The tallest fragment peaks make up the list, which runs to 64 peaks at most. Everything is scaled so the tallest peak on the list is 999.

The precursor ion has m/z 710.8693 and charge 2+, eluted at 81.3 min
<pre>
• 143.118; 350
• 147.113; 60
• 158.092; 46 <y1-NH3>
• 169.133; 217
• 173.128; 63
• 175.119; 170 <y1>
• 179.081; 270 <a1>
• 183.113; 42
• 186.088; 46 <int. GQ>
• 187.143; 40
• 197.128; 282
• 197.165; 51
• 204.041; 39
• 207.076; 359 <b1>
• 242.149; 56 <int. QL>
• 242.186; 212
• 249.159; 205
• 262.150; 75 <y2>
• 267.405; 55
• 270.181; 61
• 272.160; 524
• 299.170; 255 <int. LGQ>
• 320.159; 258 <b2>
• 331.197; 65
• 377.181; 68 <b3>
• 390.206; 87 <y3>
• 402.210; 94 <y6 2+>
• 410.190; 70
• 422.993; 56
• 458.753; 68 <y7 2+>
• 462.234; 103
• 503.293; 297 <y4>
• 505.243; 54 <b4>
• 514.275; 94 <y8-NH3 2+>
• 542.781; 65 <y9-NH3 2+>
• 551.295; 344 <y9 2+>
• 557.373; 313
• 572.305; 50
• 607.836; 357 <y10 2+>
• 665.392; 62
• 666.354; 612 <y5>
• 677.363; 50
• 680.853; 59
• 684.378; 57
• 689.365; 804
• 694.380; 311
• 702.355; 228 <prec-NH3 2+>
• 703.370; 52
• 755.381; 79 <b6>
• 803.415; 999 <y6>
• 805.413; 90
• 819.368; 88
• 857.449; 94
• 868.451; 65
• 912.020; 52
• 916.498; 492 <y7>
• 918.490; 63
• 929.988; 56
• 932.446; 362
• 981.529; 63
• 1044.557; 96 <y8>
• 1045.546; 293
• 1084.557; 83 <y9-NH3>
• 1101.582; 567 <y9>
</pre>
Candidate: [Carbamyl]-YLGQLHYLQSR
Confidence in the match: 99%
Mods: carbamylation on the N-terminus; Source protein: Tyrosine-protein phosphatase non-receptor type 23 (PTPN23, Q9H3S7); Precursor neutral mass: 1419.724 Da

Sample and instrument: Sample: Homo sapiens. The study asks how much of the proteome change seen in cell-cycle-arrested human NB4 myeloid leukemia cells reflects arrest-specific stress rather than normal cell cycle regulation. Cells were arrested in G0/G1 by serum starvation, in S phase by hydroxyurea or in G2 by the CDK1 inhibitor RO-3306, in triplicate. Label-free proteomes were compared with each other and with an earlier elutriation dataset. Sample details: strain: NB4; material: cells; medium: RPMI-1640; method: label-free nanoLC-MS/MS, Q Exactive, Top10 HCD. Proteins were digested with trypsin. Ions fragmented via HCD.